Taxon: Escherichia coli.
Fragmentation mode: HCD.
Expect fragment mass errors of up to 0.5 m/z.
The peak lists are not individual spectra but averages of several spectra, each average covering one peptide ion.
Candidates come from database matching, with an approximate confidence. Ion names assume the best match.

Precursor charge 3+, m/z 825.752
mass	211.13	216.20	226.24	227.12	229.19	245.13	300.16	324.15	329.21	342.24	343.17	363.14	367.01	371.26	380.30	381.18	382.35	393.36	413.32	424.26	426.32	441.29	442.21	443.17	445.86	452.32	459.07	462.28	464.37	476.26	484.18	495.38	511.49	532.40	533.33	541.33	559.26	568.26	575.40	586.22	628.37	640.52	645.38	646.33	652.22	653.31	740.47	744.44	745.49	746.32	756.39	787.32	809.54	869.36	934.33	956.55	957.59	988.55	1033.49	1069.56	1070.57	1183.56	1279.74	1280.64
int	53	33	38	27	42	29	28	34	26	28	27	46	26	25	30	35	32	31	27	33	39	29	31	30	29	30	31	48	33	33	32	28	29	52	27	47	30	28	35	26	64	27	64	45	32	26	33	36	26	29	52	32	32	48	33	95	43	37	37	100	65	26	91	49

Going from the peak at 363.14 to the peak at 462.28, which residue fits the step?
gap=99.14; residue=valine (V); residue mass=99.07

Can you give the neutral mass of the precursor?
Evaluating 3 × (m/z − 1.00728) gives 2474.234 Da.

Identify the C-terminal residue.
Lysine, written K.

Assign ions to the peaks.
y3 = 381.18, y4 = 541.33, y5 = 628.37, y6 = 756.39, y7 = 869.36, y8 = 956.55, y9 = 1069.56, y11 = 1279.74, y11(2+) = 640.52, b3 = 363.14, b4 = 462.28, b5 = 575.40, b8 = 934.33, b9 = 1033.49, y2-NH3 = 245.13, y8 iso1 = 957.59, y9 iso1 = 1070.57, y11 iso1 = 1280.64

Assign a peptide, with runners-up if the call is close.
FSQVIDEDVYPILSLQSC(cam)L(+6)DK [confident]

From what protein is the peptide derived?
Argininosuccinate lyase (argH, P11447), residues 413 to 433.

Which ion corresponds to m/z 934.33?
The ion observed at m/z 934.33 is b8. It represents the first 8 residues (FSQVIDED), charge 1+.

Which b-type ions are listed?
b3, b4, b5, b8 and b9.

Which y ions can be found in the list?
y3, y4, y5, y6, y7, y8, y9 and y11.